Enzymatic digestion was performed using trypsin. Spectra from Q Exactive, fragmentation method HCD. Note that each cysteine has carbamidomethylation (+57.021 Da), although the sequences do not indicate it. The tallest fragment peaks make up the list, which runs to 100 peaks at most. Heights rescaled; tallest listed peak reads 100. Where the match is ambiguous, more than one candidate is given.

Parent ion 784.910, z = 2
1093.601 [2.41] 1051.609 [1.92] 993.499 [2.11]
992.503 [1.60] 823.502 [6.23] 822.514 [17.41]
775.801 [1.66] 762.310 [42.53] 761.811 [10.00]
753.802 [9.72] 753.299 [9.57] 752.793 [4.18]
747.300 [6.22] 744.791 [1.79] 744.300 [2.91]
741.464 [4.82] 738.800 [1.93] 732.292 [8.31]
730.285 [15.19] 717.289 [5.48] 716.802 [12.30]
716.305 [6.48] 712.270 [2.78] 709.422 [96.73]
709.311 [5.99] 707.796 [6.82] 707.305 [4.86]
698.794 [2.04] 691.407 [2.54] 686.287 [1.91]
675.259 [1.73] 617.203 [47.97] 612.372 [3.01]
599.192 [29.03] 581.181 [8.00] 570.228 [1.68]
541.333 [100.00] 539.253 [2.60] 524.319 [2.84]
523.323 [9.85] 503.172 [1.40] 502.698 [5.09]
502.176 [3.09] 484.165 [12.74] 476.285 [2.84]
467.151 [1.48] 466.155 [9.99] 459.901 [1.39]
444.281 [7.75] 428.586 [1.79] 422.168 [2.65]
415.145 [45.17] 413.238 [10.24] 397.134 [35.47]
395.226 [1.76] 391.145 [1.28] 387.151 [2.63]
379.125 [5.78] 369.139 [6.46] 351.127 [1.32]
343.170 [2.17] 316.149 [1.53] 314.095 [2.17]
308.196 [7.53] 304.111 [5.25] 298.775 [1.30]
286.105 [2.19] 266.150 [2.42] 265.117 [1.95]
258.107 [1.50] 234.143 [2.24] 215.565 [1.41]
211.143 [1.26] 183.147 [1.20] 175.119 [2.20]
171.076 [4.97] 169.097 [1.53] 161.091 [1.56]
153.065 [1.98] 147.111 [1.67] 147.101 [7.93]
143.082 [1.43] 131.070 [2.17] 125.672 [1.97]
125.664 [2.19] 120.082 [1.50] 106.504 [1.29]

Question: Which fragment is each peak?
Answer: 147.111 = y1+, 234.143 = y2+, 444.281 = y4+, 541.333 = y5+, 612.372 = y6+, 709.422 = y7+, 822.514 = y8+, 523.323 = y5-H2O+, 691.407 = y7-H2O+, 314.095 = b3-NH3+, 415.145 = b4-NH3+, 502.176 = b5-NH3+, 617.203 = b6-NH3+, 730.285 = b7-NH3+, 169.097 = internal PA, 183.147 = internal IP-CO, 211.143 = internal IP, 266.150 = internal PAP, 286.105 = internal DST-H2O, 304.111 = internal DST, 308.196 = internal PPL, 316.149 = internal SDL, 391.145 = internal DSTS, 395.226 = internal PPLS, 476.285 = internal PAPPL

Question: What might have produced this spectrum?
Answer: QDSTSDLIPAPPLSK - 99%

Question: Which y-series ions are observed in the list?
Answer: y1, y2, y4, y5, y6, y7 and y8.

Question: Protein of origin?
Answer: Neutrophil gelatinase-associated lipocalin (LCN2, P80188, Homo sapiens), residues 21 to 35.